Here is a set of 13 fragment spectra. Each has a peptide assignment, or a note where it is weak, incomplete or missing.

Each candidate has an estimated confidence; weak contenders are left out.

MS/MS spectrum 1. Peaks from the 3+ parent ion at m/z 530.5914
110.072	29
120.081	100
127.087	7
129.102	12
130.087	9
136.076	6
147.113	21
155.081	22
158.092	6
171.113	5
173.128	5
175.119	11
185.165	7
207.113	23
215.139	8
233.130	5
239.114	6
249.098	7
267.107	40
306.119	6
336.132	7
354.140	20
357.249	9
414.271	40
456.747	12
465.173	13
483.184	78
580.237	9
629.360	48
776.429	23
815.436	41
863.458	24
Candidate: HESEPFSFSQGPLK (confidence 0.99)
Mods: none | Molecular formula: C72H104N18O23 | Error: +0.1 ppm | Backbone bonds with an ion: 10 of 13 | Order not fixed by the main ion series: H1-E2, S9-Q10, P12-L13
Peaks accounted for:
120.08	imm(F)
483.18	b4
629.36	y6
267.11	b2
414.27	y4
110.07	imm(H)
863.46	y8
776.43	y7
155.08	internal GP
147.11	y1
354.14	b3
465.17	b4-H2O
129.10	y1-H2O
580.24	b5
130.09	y1-NH3
357.25	y3
249.10	b2-H2O
336.13	b3-H2O
127.09	internal GP-CO
239.11	a2

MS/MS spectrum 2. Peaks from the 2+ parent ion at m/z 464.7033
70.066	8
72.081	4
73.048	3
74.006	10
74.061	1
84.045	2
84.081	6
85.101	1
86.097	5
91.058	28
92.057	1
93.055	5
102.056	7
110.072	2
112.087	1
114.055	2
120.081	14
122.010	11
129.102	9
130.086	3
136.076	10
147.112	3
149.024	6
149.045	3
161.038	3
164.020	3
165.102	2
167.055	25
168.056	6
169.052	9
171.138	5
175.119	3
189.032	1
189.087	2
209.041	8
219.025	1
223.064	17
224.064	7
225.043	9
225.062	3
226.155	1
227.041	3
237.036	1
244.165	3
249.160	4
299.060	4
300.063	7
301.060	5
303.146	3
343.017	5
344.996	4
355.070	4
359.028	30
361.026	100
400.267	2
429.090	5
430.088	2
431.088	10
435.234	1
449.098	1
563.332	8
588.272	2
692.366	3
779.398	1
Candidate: C[Methylthio]SEYRPK (confidence 0.90)
Mods: methylthio (MMTS) blocking on C1 | Molecular formula: C38H61N11O12S2 | Error: -2.4 ppm | Backbone bonds with an ion: 6 of 6 | Order not fixed by the main ion series: none
Peaks accounted for:
122.01	a1
136.08	imm(Y)
129.10	y1-H2O
209.04	a2
563.33	y4
70.07	imm(P)
102.06	imm(E)
84.08	imm(K-NH3)
244.17	y2
692.37	y5
147.11	y1
130.09	y1-NH3
84.05	imm(E-H2O)
400.27	y3
226.16	y2-H2O
779.40	y6
219.03	b2-H2O
112.09	imm(R-NH3)
237.04	b2

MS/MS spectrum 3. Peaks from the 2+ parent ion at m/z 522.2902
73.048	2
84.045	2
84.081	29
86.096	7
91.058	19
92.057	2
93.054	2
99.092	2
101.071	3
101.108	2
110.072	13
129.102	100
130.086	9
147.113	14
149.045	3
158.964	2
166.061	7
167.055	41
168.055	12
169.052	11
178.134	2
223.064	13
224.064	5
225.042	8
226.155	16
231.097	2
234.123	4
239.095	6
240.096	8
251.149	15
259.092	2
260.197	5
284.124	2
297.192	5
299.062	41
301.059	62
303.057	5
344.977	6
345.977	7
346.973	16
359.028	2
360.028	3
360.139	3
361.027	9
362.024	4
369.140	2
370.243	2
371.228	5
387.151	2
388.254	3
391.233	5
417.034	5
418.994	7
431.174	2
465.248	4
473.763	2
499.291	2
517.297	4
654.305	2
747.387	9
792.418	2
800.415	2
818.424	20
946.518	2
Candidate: PKATEEQLK (confidence 0.99)
Mods: none | Molecular formula: C45H78N12O16 | Error: -0.0 ppm | Backbone bonds with an ion: 7 of 8 | Order not fixed by the main ion series: T4-E5
Peaks accounted for:
129.10	y1-H2O
84.08	imm(K-NH3)
818.42	y7
226.16	b2
147.11	y1
130.09	y1-NH3
747.39	y6
86.10	imm(L/I)
371.23	y3-NH3
297.19	b3
260.20	y2
517.30	y4
465.25	y8-NH3 2+
388.25	y3
101.07	imm(Q)
370.24	y3-H2O
946.52	y8
499.29	y4-H2O
800.42	y7-H2O
101.11	imm(K)
473.76	y8 2+
84.05	imm(E-H2O)

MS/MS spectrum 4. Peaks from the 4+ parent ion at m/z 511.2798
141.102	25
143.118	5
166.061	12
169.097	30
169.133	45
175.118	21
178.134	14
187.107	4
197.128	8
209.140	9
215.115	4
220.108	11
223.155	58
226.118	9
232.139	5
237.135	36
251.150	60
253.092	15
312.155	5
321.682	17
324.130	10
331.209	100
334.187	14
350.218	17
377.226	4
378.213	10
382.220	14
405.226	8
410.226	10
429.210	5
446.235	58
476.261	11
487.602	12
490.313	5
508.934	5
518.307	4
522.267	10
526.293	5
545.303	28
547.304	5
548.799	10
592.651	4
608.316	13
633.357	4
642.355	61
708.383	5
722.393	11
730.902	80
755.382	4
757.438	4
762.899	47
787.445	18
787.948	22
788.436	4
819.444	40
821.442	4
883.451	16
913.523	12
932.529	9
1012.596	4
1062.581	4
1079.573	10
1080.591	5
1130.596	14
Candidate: APVHLPQRPEM[Oxidation]KPVDVGR (confidence 0.90); or APVHLP[Oxidation]QRPEMKPVDVGR (confidence 0.05); or APVHLPQRP[Oxidation]EMKPVDVGR (confidence 0.05)
Mods: oxidation on M11 | Molecular formula: C89H148N28O25S | Error: +0.5 ppm | Backbone bonds with an ion: 9 of 17 | Order not fixed by the main ion series: A1-P2, V3-H4, P6-K12
Peaks accounted for (top candidate):
331.21	y3
730.90	y13-CH4SO 2+
642.36	y6
251.15	internal HL
446.24	y4
223.16	internal HL-CO
762.90	y13 2+
169.13	internal PV-CO
819.44	y14 2+
237.14	internal VH
169.10	b2
545.30	y5
141.10	a2
787.95	y14-CH4SO 2+ 13C
175.12	y1
787.45	y14-CH4SO 2+
350.22	internal VHL
321.68	y6 2+
334.19	internal PVH
382.22	internal PQR
608.32	internal PQRPE
476.26	internal HLPQ
226.12	internal PQ
209.14	internal VH-CO
405.23	b4
197.13	internal PV
508.93	y13 3+
429.21	y4-NH3
232.14	y2
490.31	a5
312.16	internal PVD
215.12	y2-NH3
377.23	a4
518.31	b5

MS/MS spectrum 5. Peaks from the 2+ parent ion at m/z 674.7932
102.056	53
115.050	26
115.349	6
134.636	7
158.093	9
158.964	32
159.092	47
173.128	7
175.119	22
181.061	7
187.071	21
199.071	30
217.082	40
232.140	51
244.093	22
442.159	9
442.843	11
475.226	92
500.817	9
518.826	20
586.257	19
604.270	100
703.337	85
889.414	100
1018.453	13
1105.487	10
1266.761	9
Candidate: NESELEAHLC[Trioxidation]R (confidence 0.35)
Peaks accounted for:
889.41	y7
102.06	imm(E)
244.09	b2
175.12	y1
1018.45	y8
1105.49	y9
158.09	y1-NH3
442.16	b4-H2O

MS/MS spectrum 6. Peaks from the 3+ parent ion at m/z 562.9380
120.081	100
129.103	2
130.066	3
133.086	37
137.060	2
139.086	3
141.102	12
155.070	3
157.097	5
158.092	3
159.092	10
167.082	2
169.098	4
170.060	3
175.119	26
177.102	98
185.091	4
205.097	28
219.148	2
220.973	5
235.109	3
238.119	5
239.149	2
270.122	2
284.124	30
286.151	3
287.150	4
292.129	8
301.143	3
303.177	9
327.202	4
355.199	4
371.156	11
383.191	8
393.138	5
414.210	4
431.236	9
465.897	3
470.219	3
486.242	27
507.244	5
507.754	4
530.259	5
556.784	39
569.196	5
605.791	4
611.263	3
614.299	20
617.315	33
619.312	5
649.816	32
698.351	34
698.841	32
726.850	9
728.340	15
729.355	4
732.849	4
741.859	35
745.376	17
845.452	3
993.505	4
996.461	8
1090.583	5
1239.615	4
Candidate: GFSPADVFVQWQQR with a sodium ion in place of a proton (+21.982 Da); the site is not settled (confidence 0.90)
Peaks accounted for:
120.08	imm(F)
177.10	a2
741.86	y12 2+
617.32	y4
649.82	y10 2+
205.10	b2
175.12	y1
614.30	y9 2+
745.38	y5
728.34	y5-NH3
141.10	internal PA-CO
159.09	imm(W)
303.18	y2
431.24	y3
292.13	b3
157.10	internal SP-CO
393.14	internal SPAD[Cation:Na]
1090.58	y8
169.10	internal PA
732.85	y12-H2O 2+
185.09	internal SP
414.21	y3-NH3
605.79	y9-NH3 2+
286.15	y2-NH3
465.90	y11 3+
158.09	y1-NH3
235.11	internal FS
167.08	internal SP-H2O

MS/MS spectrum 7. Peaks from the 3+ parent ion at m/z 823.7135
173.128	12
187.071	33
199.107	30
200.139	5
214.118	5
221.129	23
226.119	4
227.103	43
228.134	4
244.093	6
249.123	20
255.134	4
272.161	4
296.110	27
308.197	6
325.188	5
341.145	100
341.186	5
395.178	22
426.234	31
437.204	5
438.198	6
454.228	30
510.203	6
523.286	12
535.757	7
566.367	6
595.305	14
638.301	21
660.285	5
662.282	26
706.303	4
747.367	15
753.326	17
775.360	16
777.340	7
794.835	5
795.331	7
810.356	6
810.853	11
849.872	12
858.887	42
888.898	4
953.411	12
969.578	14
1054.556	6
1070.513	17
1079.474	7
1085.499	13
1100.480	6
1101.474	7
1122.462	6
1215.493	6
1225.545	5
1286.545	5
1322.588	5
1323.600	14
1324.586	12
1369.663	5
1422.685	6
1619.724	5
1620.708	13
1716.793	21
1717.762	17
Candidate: DAIPENLPPLTADFAEDKDVC[Methylthio]K with a sodium ion in place of a proton (+21.982 Da) (unlocalised) (confidence 0.90)
Peaks accounted for:
187.07	b2
296.11	y2
662.28	b6
395.18	y3
638.30	y5
1716.79	b16
753.33	y6
775.36	b7
747.37	a7
595.31	internal PPLTAD
1085.50	y19 2+
953.41	y8
1101.47	y9 13C
1100.48	y9
1215.49	y10
510.20	y4
308.20	internal LPP
325.19	internal NLP
1369.66	b13
1286.55	y11
272.16	a3

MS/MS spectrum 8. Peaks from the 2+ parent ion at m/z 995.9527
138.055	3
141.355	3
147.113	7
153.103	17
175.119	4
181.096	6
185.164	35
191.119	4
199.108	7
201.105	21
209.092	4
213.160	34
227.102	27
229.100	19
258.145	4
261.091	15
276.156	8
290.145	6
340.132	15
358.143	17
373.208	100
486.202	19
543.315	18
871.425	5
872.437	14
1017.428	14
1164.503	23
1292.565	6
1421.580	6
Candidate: IVEPMEQFDDEDGLPEK (confidence 0.99)
Mods: none | Molecular formula: C86H131N19O33S | Error: +1.6 ppm | Backbone bonds with an ion: 7 of 16 | Order not fixed by the main ion series: I1-V2, E3-E6, F8-D12, G13-L14
Peaks accounted for:
373.21	y3
185.16	a2
213.16	b2
227.10	internal EP
1164.50	y10
201.11	internal PM-CO
229.10	internal PM
486.20	internal PMEQ
543.32	y5
358.14	internal EPM
340.13	internal EPM-H2O
261.09	internal ME
276.16	y2
147.11	y1
199.11	internal EP-CO
1292.57	y11
258.15	y2-H2O
209.09	internal EP-H2O

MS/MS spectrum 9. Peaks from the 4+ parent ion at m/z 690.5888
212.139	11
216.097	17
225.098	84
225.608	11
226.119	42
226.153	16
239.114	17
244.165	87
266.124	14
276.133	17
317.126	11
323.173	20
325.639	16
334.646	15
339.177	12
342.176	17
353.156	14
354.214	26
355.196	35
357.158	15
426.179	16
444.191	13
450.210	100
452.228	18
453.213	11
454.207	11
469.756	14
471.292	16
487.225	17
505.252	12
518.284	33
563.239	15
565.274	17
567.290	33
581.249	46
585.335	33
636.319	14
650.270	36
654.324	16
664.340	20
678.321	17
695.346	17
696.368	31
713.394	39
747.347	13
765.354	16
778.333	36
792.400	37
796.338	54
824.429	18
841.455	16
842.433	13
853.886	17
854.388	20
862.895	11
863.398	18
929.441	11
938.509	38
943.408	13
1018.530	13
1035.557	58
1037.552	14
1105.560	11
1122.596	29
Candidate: HSPQMSQFQSLTHQSPPQQNVQPK (confidence 0.99)
Mods: none | Molecular formula: C118H183N37O38S | Error: +0.6 ppm | Backbone bonds with an ion: 14 of 23 | Order not fixed by the main ion series: H1-S2, P3-Q4, Q9-Q14, V21-Q22, P23-K24
Peaks accounted for:
450.21	b4
244.17	y2
225.10	b2
1035.56	y9
796.34	b7
581.25	b5
226.12	internal PQ
713.39	y6
938.51	y8
650.27	b6-H2O
778.33	b7-H2O
355.20	y3-NH3
585.34	y5
518.28	y9 2+
567.29	internal PQQNV
696.37	y6-NH3
1122.60	y10
354.21	y3-H2O
323.17	internal PPQ
854.39	b15-NH3 2+
664.34	internal PPQQNV
824.43	y7-NH3
863.40	b15 2+ 13C
853.89	b15-H2O 2+
239.11	internal TH
276.13	internal QF
695.35	internal PQQNVQ
565.27	internal PPQQN
216.10	internal SQ
342.18	internal QNV
226.15	y2-H2O
841.46	y7
471.29	y4
325.64	b6-H2O 2+
357.16	internal PQM
563.24	b5-H2O
334.65	b6 2+
266.12	internal HQ
353.16	internal HQS
469.76	y8 2+
943.41	b8
1018.53	y9-NH3
444.19	internal SPQM
225.61	b4 2+
862.90	b15 2+
454.21	internal THQS
1105.56	y10-NH3

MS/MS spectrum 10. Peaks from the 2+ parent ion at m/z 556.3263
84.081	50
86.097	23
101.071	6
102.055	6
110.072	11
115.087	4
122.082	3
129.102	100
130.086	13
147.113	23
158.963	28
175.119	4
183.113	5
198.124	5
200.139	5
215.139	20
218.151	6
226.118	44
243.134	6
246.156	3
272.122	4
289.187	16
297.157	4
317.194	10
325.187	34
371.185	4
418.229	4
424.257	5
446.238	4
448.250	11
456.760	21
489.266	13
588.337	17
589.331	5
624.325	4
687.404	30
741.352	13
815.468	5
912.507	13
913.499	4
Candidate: KAPQVVAEAAK (confidence 0.99)
Mods: none | Molecular formula: C49H86N14O15 | Error: -1.5 ppm | Backbone bonds with an ion: 9 of 10 | Order not fixed by the main ion series: K1-A2
Peaks accounted for:
129.10	y1-H2O
84.08	imm(K-NH3)
325.19	internal PQV
687.40	y7
147.11	y1
456.76	y9 2+
588.34	y6
289.19	y3
130.09	y1-NH3
912.51	y9
489.27	y5
448.25	y9-NH3 2+
101.07	imm(Q)
218.15	y2
102.06	imm(E)
424.26	internal PQVV
183.11	b2-NH3
815.47	y8
200.14	b2
297.16	internal APQ
272.12	internal AEA
418.23	y4

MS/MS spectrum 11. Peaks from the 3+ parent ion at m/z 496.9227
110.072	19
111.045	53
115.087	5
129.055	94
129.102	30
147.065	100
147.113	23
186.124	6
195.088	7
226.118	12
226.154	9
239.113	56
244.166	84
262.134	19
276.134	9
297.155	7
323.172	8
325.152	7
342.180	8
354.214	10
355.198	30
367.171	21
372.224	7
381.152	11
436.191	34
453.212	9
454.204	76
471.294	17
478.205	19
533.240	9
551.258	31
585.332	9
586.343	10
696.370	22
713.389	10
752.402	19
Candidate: THQSPPQQNVQPK (confidence 0.99)
Mods: none | Molecular formula: C63H101N21O21 | Error: -1.2 ppm | Backbone bonds with an ion: 10 of 12 | Order not fixed by the main ion series: T1-H2, P6-Q7
Peaks accounted for:
244.17	y2
454.20	b4
239.11	b2
436.19	b4-H2O
551.26	b5
355.20	y3-NH3
129.10	y1-H2O
147.11	y1
696.37	y6-NH3
367.17	b3
110.07	imm(H)
471.29	y4
226.12	internal PQ
713.39	y6
354.21	y3-H2O
585.33	y5
226.15	y2-H2O
533.24	b5-H2O
276.13	b5 2+
342.18	internal QNV
323.17	internal PPQ
372.22	y3

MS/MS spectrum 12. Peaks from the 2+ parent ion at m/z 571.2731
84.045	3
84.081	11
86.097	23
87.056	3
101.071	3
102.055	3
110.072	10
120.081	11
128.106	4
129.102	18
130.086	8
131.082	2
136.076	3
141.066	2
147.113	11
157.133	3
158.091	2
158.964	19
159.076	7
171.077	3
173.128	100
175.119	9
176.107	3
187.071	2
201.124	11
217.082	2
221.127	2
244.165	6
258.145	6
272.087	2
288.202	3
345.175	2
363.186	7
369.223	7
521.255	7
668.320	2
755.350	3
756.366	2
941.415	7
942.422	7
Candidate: SIGESFGTSEK (confidence 0.99)
Mods: none | Molecular formula: C48H76N12O20 | Error: +1.5 ppm | Backbone bonds with an ion: 7 of 10 | Order not fixed by the main ion series: S1-I2, G7-T8, S9-E10
Peaks accounted for:
173.13	a2
86.10	imm(L/I)
129.10	y1-H2O
84.08	imm(K-NH3)
120.08	imm(F)
201.12	b2
147.11	y1
130.09	y1-NH3
942.42	y9 13C
941.42	y9
159.08	internal GT
521.26	y5
363.19	y3
258.15	b3
102.06	imm(E)
84.05	imm(E-H2O)
755.35	y7
187.07	internal GE
345.18	y3-H2O
131.08	internal GT-CO
668.32	y6
141.07	internal GT-H2O
217.08	internal ES

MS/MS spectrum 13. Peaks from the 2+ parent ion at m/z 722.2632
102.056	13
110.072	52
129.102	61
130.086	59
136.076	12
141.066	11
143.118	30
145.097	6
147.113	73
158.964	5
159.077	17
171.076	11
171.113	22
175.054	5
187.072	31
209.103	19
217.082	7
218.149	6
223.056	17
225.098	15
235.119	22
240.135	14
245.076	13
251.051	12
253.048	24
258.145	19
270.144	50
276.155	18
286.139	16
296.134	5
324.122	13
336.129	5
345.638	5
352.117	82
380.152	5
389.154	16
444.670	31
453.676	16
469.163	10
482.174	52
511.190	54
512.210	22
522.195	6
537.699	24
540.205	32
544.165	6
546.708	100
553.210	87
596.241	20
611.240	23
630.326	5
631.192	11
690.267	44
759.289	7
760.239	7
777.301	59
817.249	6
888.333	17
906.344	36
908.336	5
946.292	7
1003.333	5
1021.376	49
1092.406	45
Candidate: TC[Trioxidation]VADESHAGC[Methylthio]EK (confidence 0.90)
Mods: trioxidation on C2 and methylthio (MMTS) blocking on C11 | Molecular formula: C53H86N16O25S3 | Error: +0.4 ppm | Backbone bonds with an ion: 10 of 12 | Order not fixed by the main ion series: T1-C2, G10-C11
Peaks accounted for:
546.71	y10 2+
553.21	y5
352.12	b3
147.11	y1
129.10	y1-H2O
777.30	y7
130.09	y1-NH3
511.19	y9 2+
482.17	y4
110.07	imm(H)
1021.38	y9
1092.41	y10
690.27	y6
906.34	y8
444.67	y8-H2O 2+
187.07	internal AD
143.12	internal VA-CO
253.05	b2
537.70	y10-H2O 2+
171.11	internal VA
596.24	y11 2+
209.10	internal HA
258.15	y2-H2O
276.16	y2
888.33	y8-H2O
159.08	internal AD-CO
389.15	y7 2+
286.14	internal VAD
453.68	y8 2+
225.10	internal SH
245.08	internal DE
102.06	imm(E)
324.12	a3
217.08	internal ES
759.29	y7-H2O
345.64	y6 2+
296.13	internal SHA
380.15	y7-H2O 2+

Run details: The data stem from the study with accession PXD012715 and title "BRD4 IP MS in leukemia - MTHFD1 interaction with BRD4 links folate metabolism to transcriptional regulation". The sample was obtained from Homo sapiens. Sample conditions: strain: MV4-11; material: nuclear extract of leukemia cells; treatment: anti-BRD4 pull-down; extract: BRD4 immunopurification, on-bead digest. Digestion: trypsin. MS/MS on Q Exactive, fragmentation by HCD.